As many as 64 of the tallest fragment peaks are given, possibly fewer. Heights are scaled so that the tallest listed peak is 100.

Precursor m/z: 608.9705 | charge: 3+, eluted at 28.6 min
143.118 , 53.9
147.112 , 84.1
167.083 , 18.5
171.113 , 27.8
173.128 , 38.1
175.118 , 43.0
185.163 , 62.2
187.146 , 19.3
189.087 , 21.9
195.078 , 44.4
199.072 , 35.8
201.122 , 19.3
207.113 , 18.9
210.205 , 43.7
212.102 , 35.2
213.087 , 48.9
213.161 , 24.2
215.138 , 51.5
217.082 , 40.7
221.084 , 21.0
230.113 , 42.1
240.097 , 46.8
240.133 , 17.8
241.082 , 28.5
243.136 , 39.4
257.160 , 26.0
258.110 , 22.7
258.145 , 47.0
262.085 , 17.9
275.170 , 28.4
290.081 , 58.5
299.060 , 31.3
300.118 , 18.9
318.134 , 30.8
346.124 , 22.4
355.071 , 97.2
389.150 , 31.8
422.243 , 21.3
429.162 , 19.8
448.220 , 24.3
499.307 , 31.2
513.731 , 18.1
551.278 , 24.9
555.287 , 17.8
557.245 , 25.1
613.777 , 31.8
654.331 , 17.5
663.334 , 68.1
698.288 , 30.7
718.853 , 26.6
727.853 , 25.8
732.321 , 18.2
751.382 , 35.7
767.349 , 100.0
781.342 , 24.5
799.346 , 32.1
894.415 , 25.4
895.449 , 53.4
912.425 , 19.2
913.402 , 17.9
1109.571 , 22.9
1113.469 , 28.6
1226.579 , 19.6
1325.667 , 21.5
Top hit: QELESETLKSEEFQK
Posterior probability: 0.99
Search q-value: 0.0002 | Protein: Prostatic acid phosphatase (ACP3, P15309) | Position in protein: 165-179
Labelled peaks: 767.35 (y(6)); 147.11 (y(1)); 663.33 (y(11)²⁺); 895.45 (y(7)); 258.15 (y(2)-NH3); 240.10 (b(2)-H2O); 230.11 (a(2)); 799.35 (b(7)-H2O); 698.29 (b(6)-H2O); 241.08 (b(2)-NH3); 275.17 (y(2)); 718.85 (y(12)-H2O²⁺); 257.16 (y(2)-H2O); 727.85 (y(12)²⁺); 551.28 (y(4)); 1109.57 (y(9)); 258.11 (b(2)); 346.12 (int. ESE); 1325.67 (y(11)); 422.24 (y(3)); 912.43 (b(8)-H2O); 913.40 (b(8)-NH3); 555.29 (y(9)²⁺); 654.33 (y(11)-H2O²⁺)

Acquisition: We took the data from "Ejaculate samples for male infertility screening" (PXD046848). The origin of the sample is Homo sapiens. The sample: material: seminal plasma; clinical group: healthy normozoospermic fertile. enzyme=trypsin. Instrument used: Q Exactive HF.